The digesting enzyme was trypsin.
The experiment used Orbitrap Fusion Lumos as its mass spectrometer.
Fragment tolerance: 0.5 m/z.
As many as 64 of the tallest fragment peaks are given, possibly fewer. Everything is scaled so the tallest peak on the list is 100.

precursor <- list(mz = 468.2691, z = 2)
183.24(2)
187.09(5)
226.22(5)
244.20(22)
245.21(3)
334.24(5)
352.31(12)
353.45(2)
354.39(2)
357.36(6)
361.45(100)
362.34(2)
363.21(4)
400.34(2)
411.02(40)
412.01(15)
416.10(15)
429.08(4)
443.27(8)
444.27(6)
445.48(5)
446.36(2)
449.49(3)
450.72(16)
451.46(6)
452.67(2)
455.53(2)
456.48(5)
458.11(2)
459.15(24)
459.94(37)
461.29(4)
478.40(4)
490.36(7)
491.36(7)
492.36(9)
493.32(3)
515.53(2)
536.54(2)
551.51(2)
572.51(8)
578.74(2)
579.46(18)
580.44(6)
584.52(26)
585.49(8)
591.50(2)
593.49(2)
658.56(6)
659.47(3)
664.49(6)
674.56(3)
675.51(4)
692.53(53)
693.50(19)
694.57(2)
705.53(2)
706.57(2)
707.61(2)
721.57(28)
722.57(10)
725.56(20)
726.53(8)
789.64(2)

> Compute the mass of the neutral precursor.
From (m/z − 1.00728) × 2 we get 934.524 Da.

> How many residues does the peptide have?
8 amino acid residues.

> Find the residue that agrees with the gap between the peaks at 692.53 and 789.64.
gap=97.11; residue=proline (P); residue mass=97.05

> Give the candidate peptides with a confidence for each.
1. DVHNLLPK | 99%

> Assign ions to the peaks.
y(2) +PK 244.20
y(3) +L 357.36
y(5) +NL 584.52
y(6) +H 721.57
y(6)^2+ 361.45
y(7)^2+ +V 411.02
b(3) +DVH 352.31
b(5) +NL 579.46
b(6) +L 692.53
b(7) +P 789.64
b(3)-18 334.24
b(6)-18 674.56
b(6)-17 675.51
a(6) 664.49
b(3) isotope 353.45
b(5) isotope 580.44
y(5) isotope 585.49
b(6) isotope 693.50
y(6) isotope 722.57

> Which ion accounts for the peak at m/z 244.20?
The ion y(2) gives the peak at m/z 244.20; it corresponds to the last 2 residues (PK), charge 1+.

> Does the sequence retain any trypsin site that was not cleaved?
There are none.

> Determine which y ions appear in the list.
y2, y3, y5, y6 and y7.

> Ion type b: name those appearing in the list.
b3, b5, b6 and b7.